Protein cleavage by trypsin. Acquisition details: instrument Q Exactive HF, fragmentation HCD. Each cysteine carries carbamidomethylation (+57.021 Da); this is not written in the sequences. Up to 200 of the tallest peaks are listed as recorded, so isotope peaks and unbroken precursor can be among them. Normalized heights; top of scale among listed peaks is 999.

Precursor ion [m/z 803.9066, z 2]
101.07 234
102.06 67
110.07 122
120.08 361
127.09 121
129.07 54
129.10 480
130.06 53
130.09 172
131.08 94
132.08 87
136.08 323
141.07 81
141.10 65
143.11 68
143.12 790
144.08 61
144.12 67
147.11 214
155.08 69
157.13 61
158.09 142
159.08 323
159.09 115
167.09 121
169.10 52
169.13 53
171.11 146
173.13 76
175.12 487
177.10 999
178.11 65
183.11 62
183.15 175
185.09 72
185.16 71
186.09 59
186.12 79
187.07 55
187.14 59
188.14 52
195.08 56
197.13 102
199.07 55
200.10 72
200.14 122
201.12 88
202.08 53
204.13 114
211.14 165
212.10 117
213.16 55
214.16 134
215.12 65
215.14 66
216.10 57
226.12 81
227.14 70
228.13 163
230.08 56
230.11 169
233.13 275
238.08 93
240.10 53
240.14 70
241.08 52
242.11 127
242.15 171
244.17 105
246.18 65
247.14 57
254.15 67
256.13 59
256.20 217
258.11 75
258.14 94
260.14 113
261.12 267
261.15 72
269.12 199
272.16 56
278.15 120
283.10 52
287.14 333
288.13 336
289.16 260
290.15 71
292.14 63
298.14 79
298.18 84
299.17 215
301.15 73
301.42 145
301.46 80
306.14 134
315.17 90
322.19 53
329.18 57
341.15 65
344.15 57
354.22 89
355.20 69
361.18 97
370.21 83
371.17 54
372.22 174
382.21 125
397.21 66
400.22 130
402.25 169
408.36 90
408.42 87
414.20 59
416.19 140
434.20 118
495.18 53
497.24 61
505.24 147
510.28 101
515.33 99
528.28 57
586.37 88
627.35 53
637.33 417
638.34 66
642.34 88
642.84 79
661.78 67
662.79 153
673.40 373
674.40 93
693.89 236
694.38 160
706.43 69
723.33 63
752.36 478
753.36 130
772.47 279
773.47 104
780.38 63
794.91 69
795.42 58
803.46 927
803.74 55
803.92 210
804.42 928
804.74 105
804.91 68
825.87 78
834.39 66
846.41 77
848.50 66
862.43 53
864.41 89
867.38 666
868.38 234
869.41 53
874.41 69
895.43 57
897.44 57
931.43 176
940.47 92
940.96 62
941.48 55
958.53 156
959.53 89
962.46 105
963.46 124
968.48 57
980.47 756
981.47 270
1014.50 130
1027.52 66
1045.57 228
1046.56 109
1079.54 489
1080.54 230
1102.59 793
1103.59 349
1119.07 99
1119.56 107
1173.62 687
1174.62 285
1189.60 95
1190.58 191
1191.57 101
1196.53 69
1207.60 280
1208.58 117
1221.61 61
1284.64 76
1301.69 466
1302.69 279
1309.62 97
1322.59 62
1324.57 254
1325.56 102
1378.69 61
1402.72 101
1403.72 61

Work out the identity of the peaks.
mz,ion
175.12,y1
290.15,y2
361.18,y3
637.33,y5
752.36,y6
867.38,y7
980.47,y8
1079.54,y9
1207.60,y10
159.08,b2
230.11,b3
287.14,b4
400.22,b5
528.28,b6
627.35,b7
158.09,y1-NH3
344.15,y3-NH3
962.46,y8-H2O
141.07,b2-H2O
212.10,b3-H2O
269.12,b4-H2O
382.21,b5-H2O
131.08,a2
372.22,a5
200.10,int AAG
242.15,int AGL
299.17,int GLQ
370.21,int AGLQ
101.07,Imm-Q
136.08,Imm-Y
638.34,y5 isotope
753.36,y6 isotope
868.38,y7 isotope
963.46,y8-H2O isotope
981.47,y8 isotope
1080.54,y9 isotope

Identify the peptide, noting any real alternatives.
SAAGLQVLN[Deamidated]DYLADR
Assignment confidence: firm, 99%

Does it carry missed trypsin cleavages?
Zero.

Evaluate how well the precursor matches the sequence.
That is an error of -0.7 ppm, since the calculated m/z is 803.9072.

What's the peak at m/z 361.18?
m/z 361.18 is y3: the last 3 residues (ADR), charge 1+.

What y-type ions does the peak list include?
y1, y2, y3, y5, y6, y7, y8, y9 and y10.